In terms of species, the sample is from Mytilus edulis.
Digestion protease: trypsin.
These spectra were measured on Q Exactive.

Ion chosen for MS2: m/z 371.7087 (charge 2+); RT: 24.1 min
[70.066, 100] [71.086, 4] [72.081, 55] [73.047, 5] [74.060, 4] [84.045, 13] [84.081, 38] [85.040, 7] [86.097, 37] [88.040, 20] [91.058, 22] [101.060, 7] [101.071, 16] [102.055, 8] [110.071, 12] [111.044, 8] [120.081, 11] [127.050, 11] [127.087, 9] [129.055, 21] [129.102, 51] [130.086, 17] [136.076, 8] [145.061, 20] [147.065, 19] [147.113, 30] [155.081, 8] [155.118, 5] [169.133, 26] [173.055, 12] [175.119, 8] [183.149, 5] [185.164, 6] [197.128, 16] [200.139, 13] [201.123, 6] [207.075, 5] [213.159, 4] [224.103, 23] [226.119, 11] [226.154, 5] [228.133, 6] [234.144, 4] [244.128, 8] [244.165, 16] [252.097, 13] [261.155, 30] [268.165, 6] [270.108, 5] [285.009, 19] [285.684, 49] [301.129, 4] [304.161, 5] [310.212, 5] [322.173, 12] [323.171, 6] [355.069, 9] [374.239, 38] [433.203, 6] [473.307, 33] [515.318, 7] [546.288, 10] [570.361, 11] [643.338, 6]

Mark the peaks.
147.113 = y1 +K | 261.155 = y2 +N | 374.239 = y3 +L | 473.307 = y4 +V | 570.361 = y5 +P | 285.684 = y5^2+ | 173.055 = b2 +DG | 270.108 = b3 +P | 129.102 = y1-H2O | 130.086 = y1-NH3 | 244.128 = y2-NH3 | 252.097 = b3-H2O | 88.040 = a1 | 145.061 = a2 | 127.087 = internal GP-CO | 155.081 = internal GP | 169.133 = internal PV-CO | 185.164 = internal VL-CO | 197.128 = internal PV | 200.139 = internal LN-CO | 213.159 = internal VL | 228.133 = internal LN | 310.212 = internal PVL | 70.066 = imm P | 72.081 = imm V | 84.081 = imm K-NH3 | 86.097 = imm L/I

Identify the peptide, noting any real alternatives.
DGPVLNK
Estimated probability: 98%

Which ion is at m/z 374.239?
The peak at m/z 374.239 is y3: the last 3 residues (LNK), charge 1+.

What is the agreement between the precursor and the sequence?
Calculated m/z 371.7083 implies an error of +1.0 ppm.